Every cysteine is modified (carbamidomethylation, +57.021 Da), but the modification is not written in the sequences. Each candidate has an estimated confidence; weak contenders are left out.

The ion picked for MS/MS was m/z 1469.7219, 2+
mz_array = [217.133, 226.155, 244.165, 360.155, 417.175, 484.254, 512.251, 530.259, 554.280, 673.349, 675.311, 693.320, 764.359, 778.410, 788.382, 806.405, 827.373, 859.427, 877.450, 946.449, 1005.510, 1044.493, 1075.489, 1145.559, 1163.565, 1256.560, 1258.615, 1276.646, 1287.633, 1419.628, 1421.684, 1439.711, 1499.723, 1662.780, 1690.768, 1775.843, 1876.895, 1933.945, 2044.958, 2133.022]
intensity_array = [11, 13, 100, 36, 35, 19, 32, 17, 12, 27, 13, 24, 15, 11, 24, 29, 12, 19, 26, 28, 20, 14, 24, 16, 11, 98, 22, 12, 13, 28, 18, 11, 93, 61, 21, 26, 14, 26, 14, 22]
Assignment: LGPFDYLAQGTLYPDVIESADTNVDPK, 99%
Mods: none | Calculated monoisotopic mass: 2937.4284 Da | Error: +0.3 ppm | Intensity explained: 78% | Bonds covered: 16 of 26 | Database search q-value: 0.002
Ions assigned: y2-H2O 226.16, y2 244.17, int. PFD 360.16, int. GPFD 417.18, b5-H2O 512.25, b5 530.26, int. PDVIE 554.28, y6 673.35, b6-H2O 675.31, b6 693.32, a7 778.41, y7 788.38, b7 806.41, y8 859.43, b8 877.45, y9 946.45, b9 1005.51, y10 1075.49, b11-H2O 1145.56, b11 1163.57, b12 1276.65, y12 1287.63, b13-H2O 1421.68, b13 1439.71, y14 1499.72, y15 1662.78, y16 1775.84, y17 1876.90, y18 1933.95, y19-NH3 2044.96, y20 2133.02

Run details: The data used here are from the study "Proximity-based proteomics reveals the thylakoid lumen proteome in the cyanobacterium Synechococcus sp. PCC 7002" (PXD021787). Organisms in this study: Synechococcus sp. and Picosynechococcus sp. PCC 7002. The sample: strain: PCC 7002; material: cells; medium: A+ medium, 37 °C, continuous light; treatment: biotin-phenol 2.5 mM 30 min then H2O2 10 mM 1 min (APEX2 labelling); extract: streptavidin enrichment of biotinylated proteins, on-bead trypsin digest. Digestion enzyme: trypsin. Recorded on Q Exactive HF-X. Multiply charged fragments may be listed at their singly charged m/z, since the data were charge-deconvoluted.